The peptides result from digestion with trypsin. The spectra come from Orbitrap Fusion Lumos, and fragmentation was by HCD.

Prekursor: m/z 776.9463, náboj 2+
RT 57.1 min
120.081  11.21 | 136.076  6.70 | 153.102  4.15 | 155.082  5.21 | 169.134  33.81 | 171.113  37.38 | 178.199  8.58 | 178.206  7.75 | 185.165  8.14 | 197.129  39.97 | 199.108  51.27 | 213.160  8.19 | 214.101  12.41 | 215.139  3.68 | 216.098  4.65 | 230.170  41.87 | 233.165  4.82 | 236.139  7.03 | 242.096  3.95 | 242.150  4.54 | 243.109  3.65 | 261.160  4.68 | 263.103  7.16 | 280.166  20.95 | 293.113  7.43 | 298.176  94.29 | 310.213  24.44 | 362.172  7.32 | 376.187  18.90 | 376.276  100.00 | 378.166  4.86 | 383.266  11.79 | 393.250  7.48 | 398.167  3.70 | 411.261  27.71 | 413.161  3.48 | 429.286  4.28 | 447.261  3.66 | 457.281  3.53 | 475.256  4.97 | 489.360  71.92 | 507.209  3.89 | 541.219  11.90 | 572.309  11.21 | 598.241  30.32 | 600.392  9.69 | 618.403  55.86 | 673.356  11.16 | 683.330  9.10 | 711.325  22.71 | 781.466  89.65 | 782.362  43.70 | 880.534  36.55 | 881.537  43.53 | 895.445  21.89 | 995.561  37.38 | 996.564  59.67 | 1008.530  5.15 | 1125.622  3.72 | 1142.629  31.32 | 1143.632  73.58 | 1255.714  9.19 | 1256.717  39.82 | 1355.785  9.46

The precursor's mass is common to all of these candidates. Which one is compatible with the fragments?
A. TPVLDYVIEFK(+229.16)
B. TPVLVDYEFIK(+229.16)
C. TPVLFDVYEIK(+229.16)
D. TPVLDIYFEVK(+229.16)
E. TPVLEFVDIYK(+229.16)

C, which is TPVLFDVYEIK(+229.16). Matched b and y ions stand at 6 for A, 7 for B, 12 for C, 6 for D and 6 for E.

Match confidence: very strong
Assignments: {"376.276": "y1", "489.360": "y2", "618.403": "y3", "781.466": "y4", "880.534": "y5", "995.561": "y6", "1142.629": "y7", "1255.714": "y8", "199.108": "b2", "298.176": "b3", "411.261": "b4", "673.356": "b6", "600.392": "y3-18", "280.166": "b3-18", "393.250": "b4-18", "171.113": "a2", "383.266": "a4", "169.134": "int. PV-28", "185.165": "int. VL-28", "197.129": "int. PV", "213.160": "int. VL", "233.165": "int. LF-28", "261.160": "int. LF", "263.103": "int. FD", "293.113": "int. YE", "310.213": "int. PVL", "362.172": "int. FDV", "376.187": "int. LFD", "378.166": "int. DVY", "457.281": "int. PVLF", "475.256": "int. VLFD", "507.209": "int. DVYE", "572.309": "int. PVLFD", "120.081": "Imm-F", "136.076": "Imm-Y", "230.170": "tag ion"}